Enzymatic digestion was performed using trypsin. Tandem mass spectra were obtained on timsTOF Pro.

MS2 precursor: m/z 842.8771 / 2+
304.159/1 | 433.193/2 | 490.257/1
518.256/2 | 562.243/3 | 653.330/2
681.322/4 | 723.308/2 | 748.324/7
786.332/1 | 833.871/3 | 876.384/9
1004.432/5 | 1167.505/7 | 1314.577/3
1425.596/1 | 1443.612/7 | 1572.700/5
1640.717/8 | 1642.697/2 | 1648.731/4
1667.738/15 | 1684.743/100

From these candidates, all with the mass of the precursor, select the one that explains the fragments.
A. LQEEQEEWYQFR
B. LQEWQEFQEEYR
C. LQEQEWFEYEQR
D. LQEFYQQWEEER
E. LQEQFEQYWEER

D, sequence LQEFYQQWEEER.

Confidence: almost certain, 99%
Fragment assignments: prec = 1684.743 | y6 = 876.384 | y5 = 748.324 | y10 = 1443.612 | y8 = 1167.505 | y7 = 1004.432 | b5 = 681.322 | y9 = 1314.577 | y4 = 562.243 | prec-H2O 2+ = 833.871 | b4 = 518.256 | a5 = 653.330 | y11 2+ = 786.332 | y10-H2O = 1425.596 | y2 = 304.159